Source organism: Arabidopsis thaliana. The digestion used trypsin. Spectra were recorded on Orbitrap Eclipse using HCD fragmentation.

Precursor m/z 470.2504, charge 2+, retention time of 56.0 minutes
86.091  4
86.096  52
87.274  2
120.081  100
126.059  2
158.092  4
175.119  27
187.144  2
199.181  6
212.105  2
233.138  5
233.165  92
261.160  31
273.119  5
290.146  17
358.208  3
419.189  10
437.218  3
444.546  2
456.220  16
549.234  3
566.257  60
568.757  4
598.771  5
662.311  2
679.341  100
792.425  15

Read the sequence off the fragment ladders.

The precursor at m/z 470.2504 with charge 2+ has a neutral mass of 938.486 Da.

y ladder from the C-terminus, baseline water + proton = 19.018:
y1 175.119: +156.101 = R
y2 290.146: +115.027 = D
y3 419.189: +129.043 = E
y4 566.257: +147.068 = F
y5 679.341: +113.084 = L/I
y6 792.425: +113.084 = L/I
What remains between the final y ion and the whole peptide (MH+)? 147.07 = F

So the match is FLIFEDR, and its mass works out to 938.486 Da. The mass differences alone cannot distinguish L from I.

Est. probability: 99%
Peak annotations: imm(L/I) = 86.096; imm(F) = 120.081; y1-NH3 = 158.092; y1 = 175.119; a2 = 233.165; b2 = 261.160; y2-NH3 = 273.119; y2 = 290.146; y3 = 419.189; y4-NH3 = 549.234; y4 = 566.257; y5-NH3 = 662.311; y5 = 679.341; y6 = 792.425